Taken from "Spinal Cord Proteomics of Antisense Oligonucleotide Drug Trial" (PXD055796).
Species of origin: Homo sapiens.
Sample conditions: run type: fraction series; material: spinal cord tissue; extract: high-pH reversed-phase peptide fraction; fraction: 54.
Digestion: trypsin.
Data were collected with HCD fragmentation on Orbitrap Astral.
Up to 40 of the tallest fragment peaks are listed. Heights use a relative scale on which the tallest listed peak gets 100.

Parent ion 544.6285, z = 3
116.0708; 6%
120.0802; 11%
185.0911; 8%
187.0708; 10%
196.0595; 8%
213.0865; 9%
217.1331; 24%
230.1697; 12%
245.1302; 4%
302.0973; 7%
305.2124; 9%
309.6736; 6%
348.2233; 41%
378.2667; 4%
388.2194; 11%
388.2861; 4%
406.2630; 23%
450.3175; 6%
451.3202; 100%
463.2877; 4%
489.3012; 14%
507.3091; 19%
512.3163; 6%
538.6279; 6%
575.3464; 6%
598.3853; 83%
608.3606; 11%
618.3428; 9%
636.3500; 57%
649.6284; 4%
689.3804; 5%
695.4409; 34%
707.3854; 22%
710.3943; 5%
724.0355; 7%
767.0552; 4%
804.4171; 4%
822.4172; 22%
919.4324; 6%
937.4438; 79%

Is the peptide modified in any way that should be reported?
Yes, modified as follows: a TMTpro tag on the N-terminus and a TMTpro tag on K9.

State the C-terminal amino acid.
It is lysine (K).

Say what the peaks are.
451.3202  y1
598.3853  y2
695.4409  y3
348.2233  y3 2+
406.2630  b1
507.3091  b2
636.3500  b3
707.3854  b4
822.4172  b5
937.4438  b6
489.3012  b2-H2O
618.3428  b3-H2O
689.3804  b4-H2O
919.4324  b6-H2O
378.2667  a1
608.3606  a3
538.6279  precursor-H2O 3+
185.0911  internal-DP-CO
187.0708  internal-AD
213.0865  internal-DP
217.1331  internal-PF-CO
245.1302  internal-PF
302.0973  internal-ADD
120.0802  immonium F
305.2124  cleaved tag

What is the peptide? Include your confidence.
[TMTpro]-TTEADDPFK[TMTpro], probability 99%

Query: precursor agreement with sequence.
From the calculated m/z, 544.6306, an error of -3.8 ppm follows.

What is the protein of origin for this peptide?
SPARC-related modular calcium-binding protein 1 (SMOC1, Q9H4F8), residues 300 to 308.